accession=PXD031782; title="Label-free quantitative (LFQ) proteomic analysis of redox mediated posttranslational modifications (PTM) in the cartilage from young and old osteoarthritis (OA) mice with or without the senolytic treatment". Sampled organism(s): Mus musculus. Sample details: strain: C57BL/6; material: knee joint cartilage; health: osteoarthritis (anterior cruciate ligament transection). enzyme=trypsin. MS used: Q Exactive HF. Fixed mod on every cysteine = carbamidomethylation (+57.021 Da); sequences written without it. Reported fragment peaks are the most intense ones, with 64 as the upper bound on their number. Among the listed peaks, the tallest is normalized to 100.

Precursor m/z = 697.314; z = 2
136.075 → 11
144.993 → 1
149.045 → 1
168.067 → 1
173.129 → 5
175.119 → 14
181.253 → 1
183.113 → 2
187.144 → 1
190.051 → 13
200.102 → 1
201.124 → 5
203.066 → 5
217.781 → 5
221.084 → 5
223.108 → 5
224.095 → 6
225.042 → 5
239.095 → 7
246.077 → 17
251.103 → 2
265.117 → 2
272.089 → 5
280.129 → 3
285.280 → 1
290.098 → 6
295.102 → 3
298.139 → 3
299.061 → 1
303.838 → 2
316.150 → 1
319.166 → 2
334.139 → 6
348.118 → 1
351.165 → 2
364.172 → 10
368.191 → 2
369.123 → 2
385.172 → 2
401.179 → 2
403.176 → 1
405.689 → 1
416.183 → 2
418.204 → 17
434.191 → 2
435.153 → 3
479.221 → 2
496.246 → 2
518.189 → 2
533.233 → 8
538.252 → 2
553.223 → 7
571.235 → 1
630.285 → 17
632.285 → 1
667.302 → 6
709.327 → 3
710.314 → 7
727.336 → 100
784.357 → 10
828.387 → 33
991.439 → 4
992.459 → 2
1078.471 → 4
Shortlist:
#1 LSDSYTPPDQDR | firm, 99%
Modified residues: none
Bond coverage: 9 of 11
Species: Mus musculus
Termini: one end was not made by the enzyme
Order taken from the database: L1-S2, Q10-D11
Assignments:
136.075 → 11 = imm(Y)
144.993 → 1 = unknown
149.045 → 1 = unknown
168.067 → 1 = unknown
173.129 → 5 = a2
175.119 → 14 = y1
181.253 → 1 = unknown
183.113 → 2 = b2-H2O
187.144 → 1 = unknown
190.051 → 13 = unknown
200.102 → 1 = unknown
201.124 → 5 = b2
203.066 → 5 = internal SD
217.781 → 5 = unknown
221.084 → 5 = unknown
223.108 → 5 = internal SY-CO
224.095 → 6 = unknown
225.042 → 5 = unknown
239.095 → 7 = unknown
246.077 → 17 = unknown
251.103 → 2 = internal SY
265.117 → 2 = internal YT
272.089 → 5 = internal SDS-H2O
280.129 → 3 = unknown
285.280 → 1 = unknown
290.098 → 6 = internal SDS
295.102 → 3 = unknown
298.139 → 3 = b3-H2O
299.061 → 1 = unknown
303.838 → 2 = unknown
316.150 → 1 = b3
319.166 → 2 = unknown
334.139 → 6 = unknown
348.118 → 1 = unknown
351.165 → 2 = unknown
364.172 → 10 = y6++
368.191 → 2 = unknown
369.123 → 2 = unknown
385.172 → 2 = b4-H2O
401.179 → 2 = y3-NH3
403.176 → 1 = unknown
405.689 → 1 = y7-H2O++
416.183 → 2 = unknown
418.204 → 17 = y3
434.191 → 2 = unknown
435.153 → 3 = unknown
479.221 → 2 = unknown
496.246 → 2 = unknown
518.189 → 2 = unknown
533.233 → 8 = y4
538.252 → 2 = unknown
553.223 → 7 = internal PPDQD
571.235 → 1 = unknown
630.285 → 17 = y5
632.285 → 1 = unknown
667.302 → 6 = unknown
709.327 → 3 = y6-H2O
710.314 → 7 = y6-NH3
727.336 → 100 = y6
784.357 → 10 = unknown
828.387 → 33 = y7
991.439 → 4 = y8
992.459 → 2 = unknown
1078.471 → 4 = y9